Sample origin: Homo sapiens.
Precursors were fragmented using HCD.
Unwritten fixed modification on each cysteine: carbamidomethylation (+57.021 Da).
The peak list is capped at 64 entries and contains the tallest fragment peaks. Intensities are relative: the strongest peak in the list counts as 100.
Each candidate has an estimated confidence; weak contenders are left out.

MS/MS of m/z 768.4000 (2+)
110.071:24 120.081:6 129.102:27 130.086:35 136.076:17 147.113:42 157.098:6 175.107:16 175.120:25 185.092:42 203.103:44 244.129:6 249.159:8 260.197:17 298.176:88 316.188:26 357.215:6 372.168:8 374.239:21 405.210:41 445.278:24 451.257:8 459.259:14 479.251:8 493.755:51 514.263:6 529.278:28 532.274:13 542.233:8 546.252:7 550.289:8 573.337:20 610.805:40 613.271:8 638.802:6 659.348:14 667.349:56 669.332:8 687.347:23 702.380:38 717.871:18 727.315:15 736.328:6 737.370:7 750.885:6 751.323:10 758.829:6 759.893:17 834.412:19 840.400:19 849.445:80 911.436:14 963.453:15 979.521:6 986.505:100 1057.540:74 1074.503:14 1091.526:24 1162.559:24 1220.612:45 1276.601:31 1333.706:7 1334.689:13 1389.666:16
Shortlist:
1. TTLYAHFEQANIK (0.99)
Formula: C70H106N18O21 | Monoisotopic mass: 1534.7780 Da | Backbone bonds with an ion: 12 of 12 | Source protein: Nucleoporin p54 (NUP54, Q7Z3B4) | Organism: Homo sapiens | Order not fixed by the main ion series: none
Identified fragments:
| m/z | ion |
|---|---|
| 986.505 | y8 |
| 298.176 | b3-H2O |
| 849.445 | y7 |
| 1057.540 | y9 |
| 667.349 | y11(2+) |
| 493.755 | y8(2+) |
| 1220.612 | y10 |
| 203.103 | b2 |
| 147.113 | y1 |
| 185.092 | b2-H2O |
| 610.805 | y10(2+) |
| 702.380 | y6 |
| 130.086 | y1-NH3 |
| 1276.601 | b11 |
| 529.278 | y9(2+) |
| 129.102 | y1-H2O |
| 316.188 | b3 |
| 110.071 | imm. H |
| 1162.559 | b10 |
| 445.278 | y4 |
| 1091.526 | b9 |
| 687.347 | b6 |
| 374.239 | y3 |
| 573.337 | y5 |
| 834.412 | b7 |
| 717.871 | y12(2+) |
| 759.893 | precursor-NH3(2+) |
| 136.076 | imm. Y |
| 260.197 | y2 |
| 1389.666 | b12 |
| 175.107 | a2 |
| 963.453 | b8 |
| 659.348 | a6 |
| 1074.503 | b9-NH3 |
| 532.274 | b5-H2O |
| 372.168 | int YAH |
| 669.332 | b6-H2O |
| 479.251 | b4 |
| 451.257 | a4 |
| 542.233 | int HFEQ |
| 550.289 | b5 |
| 546.252 | b9(2+) |
| 1333.706 | y11 |
| 357.215 | y3-NH3 |
| 120.081 | imm. F |
| 638.802 | b11(2+) |